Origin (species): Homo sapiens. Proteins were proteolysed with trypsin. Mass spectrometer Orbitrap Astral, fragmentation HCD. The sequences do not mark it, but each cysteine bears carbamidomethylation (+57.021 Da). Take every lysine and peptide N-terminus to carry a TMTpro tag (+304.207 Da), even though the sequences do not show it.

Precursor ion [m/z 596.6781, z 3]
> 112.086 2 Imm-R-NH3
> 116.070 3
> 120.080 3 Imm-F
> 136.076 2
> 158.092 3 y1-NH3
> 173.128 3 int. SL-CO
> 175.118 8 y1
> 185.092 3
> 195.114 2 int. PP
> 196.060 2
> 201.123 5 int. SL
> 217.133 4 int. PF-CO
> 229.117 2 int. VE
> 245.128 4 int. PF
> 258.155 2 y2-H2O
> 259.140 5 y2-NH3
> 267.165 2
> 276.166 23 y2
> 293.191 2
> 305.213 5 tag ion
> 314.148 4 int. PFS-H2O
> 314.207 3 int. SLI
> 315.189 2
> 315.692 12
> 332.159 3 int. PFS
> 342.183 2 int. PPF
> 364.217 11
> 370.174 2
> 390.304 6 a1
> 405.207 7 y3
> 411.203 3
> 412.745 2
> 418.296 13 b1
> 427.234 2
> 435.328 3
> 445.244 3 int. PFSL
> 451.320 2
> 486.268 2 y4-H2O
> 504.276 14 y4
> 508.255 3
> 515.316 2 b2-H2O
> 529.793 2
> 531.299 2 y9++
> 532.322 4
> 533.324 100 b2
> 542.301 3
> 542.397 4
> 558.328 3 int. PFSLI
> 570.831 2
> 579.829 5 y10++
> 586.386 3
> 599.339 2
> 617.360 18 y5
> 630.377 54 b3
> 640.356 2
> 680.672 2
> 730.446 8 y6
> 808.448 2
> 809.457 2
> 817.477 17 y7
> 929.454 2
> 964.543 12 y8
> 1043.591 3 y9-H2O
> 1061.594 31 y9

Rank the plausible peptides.
LDPPPFSLIVETR
P(correct): 0.99

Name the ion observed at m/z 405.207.
For m/z 405.207, the assignment is y3: the last 3 residues (ETR), charge 1+.

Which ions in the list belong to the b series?
b1, b2 and b3.